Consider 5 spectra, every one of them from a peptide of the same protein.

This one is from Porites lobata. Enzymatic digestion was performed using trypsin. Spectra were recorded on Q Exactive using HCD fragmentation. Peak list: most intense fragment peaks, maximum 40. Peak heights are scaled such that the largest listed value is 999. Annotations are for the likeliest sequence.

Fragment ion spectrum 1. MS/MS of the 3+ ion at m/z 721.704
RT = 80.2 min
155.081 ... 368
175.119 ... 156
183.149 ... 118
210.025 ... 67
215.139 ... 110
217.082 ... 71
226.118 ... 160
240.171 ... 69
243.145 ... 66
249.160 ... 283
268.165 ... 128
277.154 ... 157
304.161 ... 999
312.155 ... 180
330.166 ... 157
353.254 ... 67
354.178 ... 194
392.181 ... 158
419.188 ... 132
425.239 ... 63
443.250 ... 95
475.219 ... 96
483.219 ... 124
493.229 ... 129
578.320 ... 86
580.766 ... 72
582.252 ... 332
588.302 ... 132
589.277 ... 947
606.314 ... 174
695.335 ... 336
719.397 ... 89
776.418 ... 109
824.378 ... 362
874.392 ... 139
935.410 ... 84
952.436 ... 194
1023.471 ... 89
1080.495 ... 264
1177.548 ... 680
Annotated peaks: y1 +R at 175.12, y2 +E at 304.16, y3 +D at 419.19, y4 +Y at 582.25, y5 +I at 695.34, y6 +E at 824.38, y7 +Q at 952.44, y8 +A at 1023.47, y9 +G at 1080.50, y10 +P at 1177.55, y10^2+ at 589.28, b2 +YL at 277.15, b3 +D at 392.18, b4 +T at 493.23, b5 +L at 606.31, b6 +I at 719.40, b7 +G at 776.42, y7-NH3 at 935.41, y10-NH3^2+ at 580.77, b4-H2O at 475.22, b5-H2O at 588.30, a2 at 249.16, a5 at 578.32, internal GP at 155.08, internal TL at 215.14, internal DT at 217.08, internal PGA at 226.12, internal IGP at 268.17, internal LDT-H2O at 312.16, internal LDT at 330.17, internal PGAQ at 354.18, internal LDTL at 443.25, internal PGAQE at 483.22
Call: YLDTLIGPLPGAQEIYDER, probability 0.99

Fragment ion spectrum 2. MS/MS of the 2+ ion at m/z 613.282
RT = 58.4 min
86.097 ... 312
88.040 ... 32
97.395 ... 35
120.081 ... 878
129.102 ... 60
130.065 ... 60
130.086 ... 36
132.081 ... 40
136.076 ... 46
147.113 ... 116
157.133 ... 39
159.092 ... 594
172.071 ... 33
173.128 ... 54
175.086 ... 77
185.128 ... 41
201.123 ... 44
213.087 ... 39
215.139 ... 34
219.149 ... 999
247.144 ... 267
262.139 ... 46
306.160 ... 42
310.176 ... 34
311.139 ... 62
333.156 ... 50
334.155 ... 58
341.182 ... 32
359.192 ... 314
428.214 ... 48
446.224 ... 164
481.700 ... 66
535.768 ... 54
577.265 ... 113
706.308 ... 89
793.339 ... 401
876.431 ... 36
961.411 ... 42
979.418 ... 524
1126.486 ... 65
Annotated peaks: y1 +K at 147.11, y2 +D at 262.14, y3 +P at 359.19, y4 +S at 446.22, y5 +M at 577.27, y6 +E at 706.31, y7 +S at 793.34, y8 +W at 979.42, y9 +F at 1126.49, b2 +VF at 247.14, y1-H2O at 129.10, y1-NH3 at 130.09, y3-H2O at 341.18, y4-H2O at 428.21, y8-H2O at 961.41, y8-NH3^2+ at 481.70, a2 at 219.15, internal PD at 213.09, internal FW-CO at 306.16, internal FW at 334.16, immonium D at 88.04, immonium F at 120.08, immonium W at 159.09
Call: VFWSEMSPDK, probability 0.99

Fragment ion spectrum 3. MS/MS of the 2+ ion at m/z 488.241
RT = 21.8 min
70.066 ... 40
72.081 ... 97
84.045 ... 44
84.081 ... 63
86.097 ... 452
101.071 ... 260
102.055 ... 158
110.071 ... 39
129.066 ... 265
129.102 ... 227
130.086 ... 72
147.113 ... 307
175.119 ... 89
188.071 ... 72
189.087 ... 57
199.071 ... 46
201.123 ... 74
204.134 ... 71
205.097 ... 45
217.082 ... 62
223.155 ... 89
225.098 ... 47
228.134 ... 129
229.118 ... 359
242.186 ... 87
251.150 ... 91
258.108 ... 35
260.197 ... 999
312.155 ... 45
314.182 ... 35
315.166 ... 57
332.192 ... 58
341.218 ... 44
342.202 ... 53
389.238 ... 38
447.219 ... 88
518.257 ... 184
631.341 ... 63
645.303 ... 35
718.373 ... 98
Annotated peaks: y1 +K at 147.11, y2 +G at 204.13, y3 +Q at 332.19, y4 +D at 447.22, y5 +A at 518.26, y6 +L at 631.34, y7 +S at 718.37, b2 +GA at 129.07, b3 +E at 258.11, y1-H2O at 129.10, y1-NH3 at 130.09, y3-H2O at 314.18, y3-NH3 at 315.17, a2 at 101.07, immonium E-H2O at 84.05, immonium K-NH3 at 84.08, immonium L/I at 86.10, immonium E at 102.06
Call: GAESLADQGK, probability 0.99

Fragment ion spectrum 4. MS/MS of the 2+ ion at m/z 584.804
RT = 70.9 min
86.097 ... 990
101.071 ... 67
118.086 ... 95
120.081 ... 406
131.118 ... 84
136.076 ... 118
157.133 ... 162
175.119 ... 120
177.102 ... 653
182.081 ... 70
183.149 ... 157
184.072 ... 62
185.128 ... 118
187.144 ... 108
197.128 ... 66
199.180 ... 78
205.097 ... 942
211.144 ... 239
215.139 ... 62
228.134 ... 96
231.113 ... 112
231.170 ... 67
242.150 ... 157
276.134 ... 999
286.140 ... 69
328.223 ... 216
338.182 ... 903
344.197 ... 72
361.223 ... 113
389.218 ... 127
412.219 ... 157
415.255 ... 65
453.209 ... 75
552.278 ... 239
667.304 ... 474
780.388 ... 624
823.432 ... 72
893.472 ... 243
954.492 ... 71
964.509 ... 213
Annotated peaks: y1 +R at 175.12, y2 +Y at 338.18, y3 +D at 453.21, y4 +V at 552.28, y5 +D at 667.30, y6 +L at 780.39, y7 +L at 893.47, y8 +A at 964.51, b2 +GF at 205.10, b3 +A at 276.13, b4 +L at 389.22, a2 at 177.10, a4 at 361.22, internal AL-CO at 157.13, internal AL at 185.13, immonium L/I at 86.10, immonium F at 120.08, immonium Y at 136.08
Call: GFALLDVDYR, probability 0.99

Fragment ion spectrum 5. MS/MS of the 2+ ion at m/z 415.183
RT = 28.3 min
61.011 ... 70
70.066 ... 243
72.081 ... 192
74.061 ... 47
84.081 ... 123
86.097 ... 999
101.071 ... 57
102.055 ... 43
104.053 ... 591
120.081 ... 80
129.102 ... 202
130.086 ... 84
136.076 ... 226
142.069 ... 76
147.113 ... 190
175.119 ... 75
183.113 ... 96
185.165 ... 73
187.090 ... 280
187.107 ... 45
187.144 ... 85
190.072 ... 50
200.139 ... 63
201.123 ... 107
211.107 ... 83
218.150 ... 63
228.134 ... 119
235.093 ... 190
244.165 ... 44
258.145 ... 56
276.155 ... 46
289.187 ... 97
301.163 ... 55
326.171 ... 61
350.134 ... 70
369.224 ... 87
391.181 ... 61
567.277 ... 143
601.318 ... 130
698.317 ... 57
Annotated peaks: y1 +K at 147.11, y2 +A at 218.15, y3 +A at 289.19, y5 +YD at 567.28, y6 +M at 698.32, y1-H2O at 129.10, y1-NH3 at 130.09, y2-H2O at 200.14, y2-NH3 at 201.12, a2 at 235.09, internal YDA at 350.13, immonium K-NH3 at 84.08, immonium M at 104.05, immonium Y at 136.08
Call: MMYDAAK, probability 0.99

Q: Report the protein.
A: Peptidase S9 prolyl oligopeptidase catalytic domain-containing protein (PLOB_00029391, A0ABN8NVU3).

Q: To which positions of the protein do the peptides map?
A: VFWSEMSPDK (40-49), GFALLDVDYR (447-456), GAESLADQGK (484-493), YLDTLIGPLPGAQEIYDER (548-566), MMYDAAK (597-603).

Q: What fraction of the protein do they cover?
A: Sequence coverage: 56/662 residues, 8%.